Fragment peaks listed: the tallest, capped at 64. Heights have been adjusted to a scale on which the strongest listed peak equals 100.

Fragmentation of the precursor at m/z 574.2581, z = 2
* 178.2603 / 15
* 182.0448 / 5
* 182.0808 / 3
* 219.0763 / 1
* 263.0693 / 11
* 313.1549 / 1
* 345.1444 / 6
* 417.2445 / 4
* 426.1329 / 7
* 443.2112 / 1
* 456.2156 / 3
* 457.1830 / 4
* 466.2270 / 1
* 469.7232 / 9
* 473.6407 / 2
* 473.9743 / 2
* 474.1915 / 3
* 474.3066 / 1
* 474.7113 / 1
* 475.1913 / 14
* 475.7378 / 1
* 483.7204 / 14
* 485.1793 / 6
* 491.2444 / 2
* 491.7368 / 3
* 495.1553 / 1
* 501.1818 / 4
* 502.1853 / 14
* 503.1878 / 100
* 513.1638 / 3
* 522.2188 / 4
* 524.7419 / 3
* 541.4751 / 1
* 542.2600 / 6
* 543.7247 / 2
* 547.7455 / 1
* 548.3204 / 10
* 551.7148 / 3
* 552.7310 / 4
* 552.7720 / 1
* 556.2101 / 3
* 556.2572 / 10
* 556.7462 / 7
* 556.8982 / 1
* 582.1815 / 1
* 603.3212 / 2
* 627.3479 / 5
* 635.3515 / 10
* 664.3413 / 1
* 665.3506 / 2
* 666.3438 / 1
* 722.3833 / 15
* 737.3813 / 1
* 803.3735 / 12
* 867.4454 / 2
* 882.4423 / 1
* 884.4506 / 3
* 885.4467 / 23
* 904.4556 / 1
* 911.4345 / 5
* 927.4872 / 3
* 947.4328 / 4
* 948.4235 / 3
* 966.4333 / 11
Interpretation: DM[Oxidation]YSSPYLR
Confidence: 0.99
Alternative assignments: -
Elemental formula: C50H74N12O17S
Cleavages seen: 4 of 8
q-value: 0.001
Protein's organism: Homo sapiens
Measured neutral mass: 1146.502 Da
Order not fixed by the main ion series: D1-M2, P6-R9
Explained peaks: {"b2": 263.0693, "b3": 426.1329, "b4-H2O": 495.1553, "b4": 513.1638, "parent-CH4SO²⁺": 542.2600, "y4": 548.3204, "b5-H2O": 582.1815, "y5": 635.3515, "y6": 722.3833, "y7": 885.4467}

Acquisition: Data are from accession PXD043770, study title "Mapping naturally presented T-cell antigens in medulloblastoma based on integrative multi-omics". Sample source (organism): Homo sapiens. Sample details: material: brain tumor tissue; clinical group: medulloblastoma; extract: HLA class I immunoprecipitation (W6/32). The spectra come from peptides that were not subjected to protease digestion. Setup: Orbitrap Fusion Lumos, CID.